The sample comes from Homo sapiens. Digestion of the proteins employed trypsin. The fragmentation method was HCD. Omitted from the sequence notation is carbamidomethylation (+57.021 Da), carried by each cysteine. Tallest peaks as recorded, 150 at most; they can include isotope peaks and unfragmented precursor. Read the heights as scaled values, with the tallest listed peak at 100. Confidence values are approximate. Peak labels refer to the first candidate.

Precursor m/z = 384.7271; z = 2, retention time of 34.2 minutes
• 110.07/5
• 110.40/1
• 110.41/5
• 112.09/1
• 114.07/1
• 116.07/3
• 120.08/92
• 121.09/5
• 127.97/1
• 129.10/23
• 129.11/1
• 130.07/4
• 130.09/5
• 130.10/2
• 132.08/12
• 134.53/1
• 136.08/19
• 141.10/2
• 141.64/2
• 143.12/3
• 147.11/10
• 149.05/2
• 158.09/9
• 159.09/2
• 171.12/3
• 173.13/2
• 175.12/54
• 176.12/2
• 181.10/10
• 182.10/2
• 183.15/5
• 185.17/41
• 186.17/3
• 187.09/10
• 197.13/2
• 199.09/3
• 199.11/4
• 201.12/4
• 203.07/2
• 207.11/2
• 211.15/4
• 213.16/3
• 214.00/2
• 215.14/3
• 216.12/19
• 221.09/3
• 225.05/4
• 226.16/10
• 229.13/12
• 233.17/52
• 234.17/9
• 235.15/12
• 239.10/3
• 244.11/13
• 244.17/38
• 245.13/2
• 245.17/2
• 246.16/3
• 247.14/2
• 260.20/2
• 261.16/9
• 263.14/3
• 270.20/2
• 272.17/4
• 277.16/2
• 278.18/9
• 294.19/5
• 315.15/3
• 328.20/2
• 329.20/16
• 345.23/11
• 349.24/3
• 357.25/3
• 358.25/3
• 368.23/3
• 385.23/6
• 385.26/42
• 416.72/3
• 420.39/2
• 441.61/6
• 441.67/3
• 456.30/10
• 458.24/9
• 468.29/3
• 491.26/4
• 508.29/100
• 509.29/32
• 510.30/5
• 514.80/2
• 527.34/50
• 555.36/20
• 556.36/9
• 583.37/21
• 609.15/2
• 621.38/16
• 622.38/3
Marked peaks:
mz,ion
175.12,y_1+ +R
246.16,y_2+ +A
345.23,y_3+ +V
508.29,y_4+ +Y
621.38,y_5+ +L
261.16,b_2+ +FL
158.09,y_1-NH3+
229.13,y_2-NH3+
328.20,y_3-NH3+
233.17,a_2+
143.12,int(VA-CO)
171.12,int(VA)
235.15,int(YV-CO)
263.14,int(YV)
277.16,int(LY)
112.09,immonium R-NH3
120.08,immonium F
136.08,immonium Y
121.09,immonium F 13C
176.12,y_1+ 13C
234.17,a_2+ 13C
509.29,y_4+ 13C
510.30,y_4+ 13C2
622.38,y_5+ 13C
Candidates, best first:
  FLYVAR, 98%
PTMs: none; Precursor error: +8.6 ppm; Bond coverage: 5 of 5; Order not shown by the fragments: none